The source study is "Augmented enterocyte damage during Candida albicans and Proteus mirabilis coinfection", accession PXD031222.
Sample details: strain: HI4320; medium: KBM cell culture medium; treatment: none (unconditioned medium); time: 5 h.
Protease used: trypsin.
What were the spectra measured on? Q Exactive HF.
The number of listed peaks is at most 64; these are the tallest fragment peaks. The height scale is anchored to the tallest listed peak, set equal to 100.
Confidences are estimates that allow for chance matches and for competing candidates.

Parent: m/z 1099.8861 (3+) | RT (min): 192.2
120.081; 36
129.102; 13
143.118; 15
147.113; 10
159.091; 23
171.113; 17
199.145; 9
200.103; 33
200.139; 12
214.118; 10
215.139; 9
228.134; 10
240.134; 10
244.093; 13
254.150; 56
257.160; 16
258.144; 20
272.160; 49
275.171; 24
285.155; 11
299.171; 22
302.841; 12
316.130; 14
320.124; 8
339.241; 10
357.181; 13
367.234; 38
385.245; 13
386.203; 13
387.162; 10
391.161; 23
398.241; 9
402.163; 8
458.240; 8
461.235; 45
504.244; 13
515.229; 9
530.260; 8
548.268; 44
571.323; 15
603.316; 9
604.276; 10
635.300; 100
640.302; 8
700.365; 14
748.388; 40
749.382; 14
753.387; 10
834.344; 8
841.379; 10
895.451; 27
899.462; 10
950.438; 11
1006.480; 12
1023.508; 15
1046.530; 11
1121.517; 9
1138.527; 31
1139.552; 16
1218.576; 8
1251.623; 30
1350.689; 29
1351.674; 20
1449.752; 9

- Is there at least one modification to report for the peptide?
  None to report.

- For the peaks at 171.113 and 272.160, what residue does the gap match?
  Peak-to-peak difference 101.047; matches threonine (T), residue mass 101.048.

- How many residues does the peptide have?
  Number of residues: 30.

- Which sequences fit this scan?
  GLTIWEAQFGDFANVAQVVIDQFISSGEQK
Confidence in the match: confident
Competing matches: none

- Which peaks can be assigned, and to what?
  120.081 imm(F) | 129.102 y1-H2O | 143.118 a2 | 147.113 y1 | 159.091 imm(W) | 171.113 b2 | 199.145 int(VV) | 200.103 int(AQ) | 200.139 int(QV-CO) | 214.118 int(NV) | 215.139 int(LT) | 228.134 int(QV) | 244.093 int(DQ) | 254.150 b3-H2O | 257.160 y2-H2O | 258.144 y2-NH3 | 272.160 b3 | 275.171 y2 | 285.155 int(ANV) | 299.171 int(VAQ) | 316.130 int(WE) | 320.124 int(FGD) | 367.234 b4-H2O | 385.245 b4 | 386.203 y3-H2O | 391.161 int(DQF) | 398.241 int(VAQV) | 402.163 int(SGEQ) | 461.235 y4 | 504.244 int(IDQF) | 530.260 y5-H2O | 548.268 y5 | 571.323 b5 | 635.300 y6 | 700.365 b6 | 748.388 y7 | 753.387 b7-H2O | 895.451 y8 | 899.462 b8 | 1006.480 y9-NH3 | 1023.508 y9 | 1046.530 b9 | 1121.517 y10-NH3 | 1138.527 y10 | 1218.576 b11 | 1251.623 y11 | 1350.689 y12 | 1449.752 y13